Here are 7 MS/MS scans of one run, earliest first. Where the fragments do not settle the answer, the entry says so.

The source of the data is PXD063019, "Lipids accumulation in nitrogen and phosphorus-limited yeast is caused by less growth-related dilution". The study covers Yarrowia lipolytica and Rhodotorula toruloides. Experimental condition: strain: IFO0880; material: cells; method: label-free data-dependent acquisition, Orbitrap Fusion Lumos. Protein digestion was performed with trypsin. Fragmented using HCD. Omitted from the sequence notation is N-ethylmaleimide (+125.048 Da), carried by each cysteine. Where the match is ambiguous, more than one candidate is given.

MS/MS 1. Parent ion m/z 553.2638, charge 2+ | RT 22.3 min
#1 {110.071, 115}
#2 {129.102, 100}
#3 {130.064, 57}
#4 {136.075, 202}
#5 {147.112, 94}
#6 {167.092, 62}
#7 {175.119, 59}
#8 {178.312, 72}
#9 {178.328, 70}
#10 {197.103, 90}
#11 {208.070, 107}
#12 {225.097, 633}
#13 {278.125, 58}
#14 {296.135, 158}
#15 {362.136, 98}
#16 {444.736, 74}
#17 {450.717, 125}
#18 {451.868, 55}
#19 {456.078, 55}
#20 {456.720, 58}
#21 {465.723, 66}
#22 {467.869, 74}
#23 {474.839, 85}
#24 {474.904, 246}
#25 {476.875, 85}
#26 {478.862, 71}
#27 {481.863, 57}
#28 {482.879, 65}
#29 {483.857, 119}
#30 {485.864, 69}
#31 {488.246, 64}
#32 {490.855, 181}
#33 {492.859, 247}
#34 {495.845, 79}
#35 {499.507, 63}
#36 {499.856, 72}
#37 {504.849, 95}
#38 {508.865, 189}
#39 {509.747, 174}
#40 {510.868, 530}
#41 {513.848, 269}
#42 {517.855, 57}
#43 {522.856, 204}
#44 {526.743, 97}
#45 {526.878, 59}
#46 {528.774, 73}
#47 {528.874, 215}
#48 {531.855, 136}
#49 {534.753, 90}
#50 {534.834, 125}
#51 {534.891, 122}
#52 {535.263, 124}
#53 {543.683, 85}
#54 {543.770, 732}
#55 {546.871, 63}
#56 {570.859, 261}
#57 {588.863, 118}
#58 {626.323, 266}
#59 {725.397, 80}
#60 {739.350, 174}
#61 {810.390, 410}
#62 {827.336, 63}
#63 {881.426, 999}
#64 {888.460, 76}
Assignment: SHAAYQSWR (95%)
Molecular formula: C49H68N16O14
Marked peaks:
| m/z | ion |
|---|---|
| 881.426 | y7 |
| 225.097 | b2 |
| 810.390 | y6 |
| 136.075 | imm Y |
| 739.350 | y5 |
| 509.747 | y8++ |
| 296.135 | b3 |
| 110.071 | imm H |
| 197.103 | a2 |
| 175.119 | y1 |
| 278.125 | b3-H2O |

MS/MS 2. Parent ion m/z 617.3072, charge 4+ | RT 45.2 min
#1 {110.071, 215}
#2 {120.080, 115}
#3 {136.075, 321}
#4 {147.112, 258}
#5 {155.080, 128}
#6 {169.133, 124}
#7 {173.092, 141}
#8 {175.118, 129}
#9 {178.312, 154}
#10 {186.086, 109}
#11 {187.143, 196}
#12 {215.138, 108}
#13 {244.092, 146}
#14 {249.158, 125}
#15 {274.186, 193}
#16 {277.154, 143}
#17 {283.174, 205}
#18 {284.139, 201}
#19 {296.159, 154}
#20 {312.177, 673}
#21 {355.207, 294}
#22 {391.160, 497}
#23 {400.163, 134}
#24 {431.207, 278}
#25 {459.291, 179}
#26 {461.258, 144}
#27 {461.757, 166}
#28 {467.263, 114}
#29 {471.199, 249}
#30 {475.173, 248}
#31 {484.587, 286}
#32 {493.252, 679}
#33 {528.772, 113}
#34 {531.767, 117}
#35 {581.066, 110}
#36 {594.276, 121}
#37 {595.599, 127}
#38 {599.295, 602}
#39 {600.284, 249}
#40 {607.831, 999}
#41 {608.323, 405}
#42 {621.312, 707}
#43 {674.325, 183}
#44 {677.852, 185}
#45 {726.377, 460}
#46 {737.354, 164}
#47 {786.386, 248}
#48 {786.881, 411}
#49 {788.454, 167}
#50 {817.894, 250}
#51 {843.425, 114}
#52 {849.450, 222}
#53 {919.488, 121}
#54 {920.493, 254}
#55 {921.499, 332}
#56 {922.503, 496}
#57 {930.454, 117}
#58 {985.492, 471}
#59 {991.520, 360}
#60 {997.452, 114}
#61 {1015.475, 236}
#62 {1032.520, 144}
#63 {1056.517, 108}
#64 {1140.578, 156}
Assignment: LGSDNTALDQPLGQAPPAHGVDHR (90%)
Molecular formula: C104H164N34O36
Marked peaks:
| m/z | ion |
|---|---|
| 621.312 | y12++ |
| 493.252 | y9++ |
| 312.177 | y2 |
| 985.492 | y9 |
| 726.377 | y14++ |
| 484.587 | y14+++ |
| 1015.475 | b10 |
| 110.071 | imm H |
| 677.852 | y13++ |
| 175.118 | y1 |
| 467.263 | int(PLGQA) |
| 997.452 | b10-H2O |
| 528.772 | y10++ |
| 1056.517 | y10 |

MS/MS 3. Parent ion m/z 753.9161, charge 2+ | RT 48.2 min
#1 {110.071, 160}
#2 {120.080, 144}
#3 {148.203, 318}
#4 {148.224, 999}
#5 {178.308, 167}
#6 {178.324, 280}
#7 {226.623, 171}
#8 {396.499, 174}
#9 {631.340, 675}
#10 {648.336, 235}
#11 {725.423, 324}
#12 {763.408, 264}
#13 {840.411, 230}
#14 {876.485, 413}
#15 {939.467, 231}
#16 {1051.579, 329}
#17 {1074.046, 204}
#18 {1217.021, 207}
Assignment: LDVQGHLLPATQSK (60%)
Marked peaks:
| m/z | ion |
|---|---|
| 631.340 | y6 |
| 876.485 | b8 |
| 1051.579 | y10 |
| 763.408 | b7 |
| 110.071 | imm H |

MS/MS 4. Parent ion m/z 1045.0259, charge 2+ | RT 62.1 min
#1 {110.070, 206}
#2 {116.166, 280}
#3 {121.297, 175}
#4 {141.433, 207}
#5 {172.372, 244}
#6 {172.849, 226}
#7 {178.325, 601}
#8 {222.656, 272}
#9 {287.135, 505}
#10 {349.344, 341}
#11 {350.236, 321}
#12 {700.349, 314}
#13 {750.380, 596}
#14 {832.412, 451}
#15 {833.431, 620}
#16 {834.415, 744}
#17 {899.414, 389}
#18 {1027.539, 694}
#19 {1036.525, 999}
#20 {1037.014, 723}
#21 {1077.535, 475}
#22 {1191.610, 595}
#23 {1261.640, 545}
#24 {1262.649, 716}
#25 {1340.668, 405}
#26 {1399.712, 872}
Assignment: TNAVTGFHALNVNPTFTER (60%)
Marked peaks:
| m/z | ion |
|---|---|
| 1036.525 | parent-NH3++ |
| 834.415 | b16-NH3++ |
| 1262.649 | y11 M+1 |
| 750.380 | y6 |
| 1261.640 | y11 |
| 287.135 | b3 |
| 1077.535 | y9 |
| 110.070 | imm H |

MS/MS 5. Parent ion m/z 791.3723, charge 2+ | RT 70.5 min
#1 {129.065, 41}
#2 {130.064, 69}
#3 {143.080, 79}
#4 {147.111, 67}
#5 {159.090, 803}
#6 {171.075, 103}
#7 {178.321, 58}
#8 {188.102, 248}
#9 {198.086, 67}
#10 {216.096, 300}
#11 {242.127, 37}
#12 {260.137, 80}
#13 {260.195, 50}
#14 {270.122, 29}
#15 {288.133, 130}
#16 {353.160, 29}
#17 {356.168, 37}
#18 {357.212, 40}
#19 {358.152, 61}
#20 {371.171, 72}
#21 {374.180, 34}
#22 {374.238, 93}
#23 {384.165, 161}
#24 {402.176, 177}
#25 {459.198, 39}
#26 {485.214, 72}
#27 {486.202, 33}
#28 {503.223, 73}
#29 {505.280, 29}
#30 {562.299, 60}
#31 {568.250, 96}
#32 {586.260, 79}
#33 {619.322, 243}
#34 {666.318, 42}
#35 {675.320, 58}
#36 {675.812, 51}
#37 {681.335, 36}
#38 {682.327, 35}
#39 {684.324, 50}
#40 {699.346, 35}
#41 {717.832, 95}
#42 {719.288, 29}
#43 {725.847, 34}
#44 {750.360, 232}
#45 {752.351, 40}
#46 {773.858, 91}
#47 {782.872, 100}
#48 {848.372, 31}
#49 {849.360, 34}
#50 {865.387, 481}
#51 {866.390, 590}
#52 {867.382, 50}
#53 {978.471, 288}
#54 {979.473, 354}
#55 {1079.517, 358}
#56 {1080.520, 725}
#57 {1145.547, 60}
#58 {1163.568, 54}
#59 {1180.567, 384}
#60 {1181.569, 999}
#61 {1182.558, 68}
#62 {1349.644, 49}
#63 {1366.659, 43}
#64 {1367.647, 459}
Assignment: NTWTTIDMGGMNLK (99%)
Molecular formula: C67H108N18O22S2
Marked peaks:
| m/z | ion |
|---|---|
| 159.090 | imm W |
| 865.387 | y8 |
| 1180.567 | y11 |
| 1079.517 | y10 |
| 979.473 | y9 M+1 |
| 216.096 | b2 |
| 978.471 | y9 |
| 188.102 | a2 |
| 619.322 | y6 |
| 750.360 | y7 |
| 402.176 | b3 |
| 384.165 | b3-H2O |
| 288.133 | int(TW) |
| 374.238 | y3 |
| 260.137 | int(TW-CO) |
| 586.260 | b5-H2O |
| 503.223 | b4 |
| 485.214 | b4-H2O |
| 147.111 | y1 |
| 198.086 | b2-H2O |
| 562.299 | y5 |
| 260.195 | y2 |
| 357.212 | y3-NH3 |
| 699.346 | b6-H2O |
| 374.180 | a3 |
| 270.122 | int(TW-H2O) |
| 505.280 | y4 |

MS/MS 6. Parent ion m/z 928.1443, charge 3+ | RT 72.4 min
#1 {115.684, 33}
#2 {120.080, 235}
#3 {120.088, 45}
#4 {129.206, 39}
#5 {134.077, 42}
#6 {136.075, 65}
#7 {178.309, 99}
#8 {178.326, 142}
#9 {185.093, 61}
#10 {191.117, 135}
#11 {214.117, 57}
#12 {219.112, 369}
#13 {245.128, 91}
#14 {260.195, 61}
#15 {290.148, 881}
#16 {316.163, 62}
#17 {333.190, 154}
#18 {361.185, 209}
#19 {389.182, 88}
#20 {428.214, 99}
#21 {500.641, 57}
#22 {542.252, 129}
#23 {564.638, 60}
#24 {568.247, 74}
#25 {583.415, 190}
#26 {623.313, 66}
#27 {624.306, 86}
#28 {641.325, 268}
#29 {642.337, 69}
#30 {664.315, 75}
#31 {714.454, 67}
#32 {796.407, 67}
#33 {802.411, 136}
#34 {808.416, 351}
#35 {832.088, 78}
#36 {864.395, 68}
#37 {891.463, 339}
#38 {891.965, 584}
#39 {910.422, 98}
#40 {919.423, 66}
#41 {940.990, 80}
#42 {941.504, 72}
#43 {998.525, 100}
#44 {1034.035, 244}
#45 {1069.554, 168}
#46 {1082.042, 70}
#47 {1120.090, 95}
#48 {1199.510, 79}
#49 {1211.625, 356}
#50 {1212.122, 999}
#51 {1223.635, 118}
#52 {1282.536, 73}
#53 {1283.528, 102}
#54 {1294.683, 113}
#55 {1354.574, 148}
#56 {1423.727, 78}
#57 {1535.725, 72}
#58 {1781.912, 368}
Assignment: FAAAPSTAANVPVYQANEEHMPILIK (90%)
Molecular formula: C126H196N32O37S
Marked peaks:
| m/z | ion |
|---|---|
| 1212.122 | y22++ M+1 |
| 290.148 | b3 |
| 891.965 | y15++ M+1 |
| 219.112 | b2 |
| 1781.912 | y15 |
| 1211.625 | y22++ |
| 891.463 | y15++ |
| 120.080 | imm F |
| 361.185 | b4 |
| 583.415 | y5 |
| 333.190 | a4 |
| 191.117 | a2 |
| 542.252 | int(PSTAAN) |
| 1223.635 | y10 |
| 1294.683 | y11 |
| 428.214 | int(PSTAA) |
| 940.990 | y16++ |
| 714.454 | y6 |
| 136.075 | imm Y |
| 260.195 | y2 |
| 214.117 | int(AAA) |

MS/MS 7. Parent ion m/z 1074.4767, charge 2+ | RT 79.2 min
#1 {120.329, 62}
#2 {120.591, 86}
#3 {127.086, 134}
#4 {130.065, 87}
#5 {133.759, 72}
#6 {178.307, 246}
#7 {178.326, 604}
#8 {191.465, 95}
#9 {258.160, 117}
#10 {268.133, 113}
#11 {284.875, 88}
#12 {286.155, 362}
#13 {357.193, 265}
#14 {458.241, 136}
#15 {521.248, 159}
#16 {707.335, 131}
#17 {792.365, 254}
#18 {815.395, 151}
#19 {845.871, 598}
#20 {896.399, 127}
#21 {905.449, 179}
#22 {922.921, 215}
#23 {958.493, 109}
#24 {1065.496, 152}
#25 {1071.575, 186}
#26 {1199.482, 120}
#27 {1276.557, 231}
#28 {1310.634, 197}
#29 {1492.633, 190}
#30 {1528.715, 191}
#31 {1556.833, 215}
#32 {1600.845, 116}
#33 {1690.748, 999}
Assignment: VWATPTSEMQCEWLGER (90%)
Molecular formula: C94H138N24O30S2
Marked peaks:
| m/z | ion |
|---|---|
| 1690.748 | y13 |
| 845.871 | y13++ |
| 286.155 | b2 |
| 357.193 | b3 |
| 1276.557 | y9 |
| 922.921 | y15-H2O++ |
| 1492.633 | y11 |
| 1065.496 | parent-H2O++ |
| 458.241 | b4 |
| 896.399 | y14++ |
| 258.160 | a2 |